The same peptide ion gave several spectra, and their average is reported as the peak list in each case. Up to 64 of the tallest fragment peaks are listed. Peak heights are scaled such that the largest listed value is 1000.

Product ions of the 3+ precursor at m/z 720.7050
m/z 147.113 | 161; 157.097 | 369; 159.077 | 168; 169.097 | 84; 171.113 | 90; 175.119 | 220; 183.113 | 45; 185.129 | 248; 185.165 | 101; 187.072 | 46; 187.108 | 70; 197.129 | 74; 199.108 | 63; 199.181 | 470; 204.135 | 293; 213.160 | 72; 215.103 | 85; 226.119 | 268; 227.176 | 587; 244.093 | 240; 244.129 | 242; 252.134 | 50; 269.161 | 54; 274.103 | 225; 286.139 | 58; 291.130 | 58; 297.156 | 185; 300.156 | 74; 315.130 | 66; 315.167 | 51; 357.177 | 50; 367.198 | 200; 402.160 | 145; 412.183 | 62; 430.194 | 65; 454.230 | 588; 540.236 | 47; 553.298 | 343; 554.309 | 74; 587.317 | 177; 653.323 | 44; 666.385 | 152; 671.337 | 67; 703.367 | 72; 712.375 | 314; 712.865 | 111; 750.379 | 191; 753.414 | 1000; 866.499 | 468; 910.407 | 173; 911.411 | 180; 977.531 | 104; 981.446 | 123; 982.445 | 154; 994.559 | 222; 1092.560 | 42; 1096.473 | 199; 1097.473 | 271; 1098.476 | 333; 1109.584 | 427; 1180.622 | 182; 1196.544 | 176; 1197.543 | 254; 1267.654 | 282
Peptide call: M[Oxidation]YLQGKGVSADQISIVSYGK, probability 0.99
Formula: C95H154N24O31S
Theoretical neutral mass: 2159.0933 Da
Fragment matches:
147.113: y1
204.135: y2
367.198: y3
454.230: y4
553.298: y5
666.385: y6
753.414: y7
866.499: y8
994.559: y9
1109.584: y10
1180.622: y11
1267.654: y12
712.375: y14^2
187.108: y2-NH3
977.531: y9-NH3
1092.560: y10-NH3
703.367: y14-H2O^2
157.097: internal-GV
159.077: internal-SA
185.165: internal-IV-CO
187.072: internal-AD
213.160: internal-IV
226.119: internal-GVS-H2O
244.093: internal-DQ
244.129: internal-GVS
274.103: internal-SAD
315.130: internal-ADQ
315.167: internal-GVSA
357.177: internal-DQI
402.160: internal-SADQ
554.309: y5 isotope
712.865: y14^2 isotope

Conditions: Sample organism: Escherichia coli. Fragmentation technique: HCD.